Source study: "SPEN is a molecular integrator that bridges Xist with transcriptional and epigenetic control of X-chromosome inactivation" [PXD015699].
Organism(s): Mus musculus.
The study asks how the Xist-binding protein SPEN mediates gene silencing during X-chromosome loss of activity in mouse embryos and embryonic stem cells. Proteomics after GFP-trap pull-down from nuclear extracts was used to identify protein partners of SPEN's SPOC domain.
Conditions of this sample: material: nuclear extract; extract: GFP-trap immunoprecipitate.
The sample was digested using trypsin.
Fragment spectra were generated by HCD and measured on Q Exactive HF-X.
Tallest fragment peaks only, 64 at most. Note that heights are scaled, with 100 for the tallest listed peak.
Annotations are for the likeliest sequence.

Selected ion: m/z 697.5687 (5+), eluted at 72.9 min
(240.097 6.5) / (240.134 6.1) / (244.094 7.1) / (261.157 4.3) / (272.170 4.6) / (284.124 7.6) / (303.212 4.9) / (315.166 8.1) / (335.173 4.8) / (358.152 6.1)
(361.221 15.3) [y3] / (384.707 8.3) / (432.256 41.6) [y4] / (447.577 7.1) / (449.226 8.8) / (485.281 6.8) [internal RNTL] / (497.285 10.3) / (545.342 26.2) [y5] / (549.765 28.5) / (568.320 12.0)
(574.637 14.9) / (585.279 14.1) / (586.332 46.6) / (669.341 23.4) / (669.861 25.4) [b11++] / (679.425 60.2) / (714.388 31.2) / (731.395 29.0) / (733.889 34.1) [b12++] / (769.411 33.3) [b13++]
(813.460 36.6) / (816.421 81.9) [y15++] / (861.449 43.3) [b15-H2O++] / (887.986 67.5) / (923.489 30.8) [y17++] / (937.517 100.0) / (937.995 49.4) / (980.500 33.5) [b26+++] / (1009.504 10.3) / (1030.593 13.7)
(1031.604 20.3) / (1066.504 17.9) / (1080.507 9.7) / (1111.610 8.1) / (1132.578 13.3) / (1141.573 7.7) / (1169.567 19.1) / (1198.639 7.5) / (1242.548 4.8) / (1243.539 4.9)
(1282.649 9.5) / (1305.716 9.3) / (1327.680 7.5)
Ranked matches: {"GLREQLREVQEQATTLGTERNTLEGELASVR": "90%"}
Molecular formula: C144H247N47O53 | Calculated mass: 3482.8077 Da | Mass error: -0.2 ppm | Bond coverage: 8 of 30